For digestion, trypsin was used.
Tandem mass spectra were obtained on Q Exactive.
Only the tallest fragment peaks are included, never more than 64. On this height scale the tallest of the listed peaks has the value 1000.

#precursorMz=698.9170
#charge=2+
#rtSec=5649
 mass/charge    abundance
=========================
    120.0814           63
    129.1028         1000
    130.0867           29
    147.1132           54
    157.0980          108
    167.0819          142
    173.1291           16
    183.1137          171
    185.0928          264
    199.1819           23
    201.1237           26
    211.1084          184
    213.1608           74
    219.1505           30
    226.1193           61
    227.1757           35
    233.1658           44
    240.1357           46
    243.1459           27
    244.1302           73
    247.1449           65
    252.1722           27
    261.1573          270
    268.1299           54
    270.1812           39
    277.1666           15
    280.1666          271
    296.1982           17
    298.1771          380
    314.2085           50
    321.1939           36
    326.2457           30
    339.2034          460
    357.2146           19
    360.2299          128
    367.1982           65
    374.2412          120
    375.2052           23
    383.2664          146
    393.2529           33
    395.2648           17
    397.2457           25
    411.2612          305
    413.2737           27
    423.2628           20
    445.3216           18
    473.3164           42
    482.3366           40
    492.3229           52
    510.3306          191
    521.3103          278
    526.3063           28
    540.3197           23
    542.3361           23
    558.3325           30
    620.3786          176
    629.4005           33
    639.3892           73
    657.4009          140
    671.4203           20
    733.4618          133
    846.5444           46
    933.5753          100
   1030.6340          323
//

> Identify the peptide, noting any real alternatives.
[Gln->pyro-Glu]-QVGVPSIIVFLNK
Certainty: 99%

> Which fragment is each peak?
120.0814 F immonium | 129.1028 y1-H2O | 130.0867 y1-NH3 | 147.1132 y1 | 183.1137 a2 | 211.1084 b2 | 240.1357 a3 | 243.1459 y2-H2O | 244.1302 y2-NH3 | 261.1573 y2 | 268.1299 b3 | 280.1666 internal PSI-H2O | 296.1982 internal SII-H2O | 298.1771 internal PSI | 314.2085 internal SII | 326.2457 internal IIV | 339.2034 a4 | 357.2146 y3-NH3 | 360.2299 internal IVF | 367.1982 b4 | 374.2412 y3 | 375.2052 internal FLN | 397.2457 internal VPSI | 411.2612 internal PSII | 413.2737 internal SIIV | 473.3164 internal IIVF | 510.3306 internal PSIIV | 521.3103 y4 | 620.3786 y5 | 657.4009 internal PSIIVF | 733.4618 y6 | 846.5444 y7 | 933.5753 y8 | 1030.6340 y9

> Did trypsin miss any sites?
None.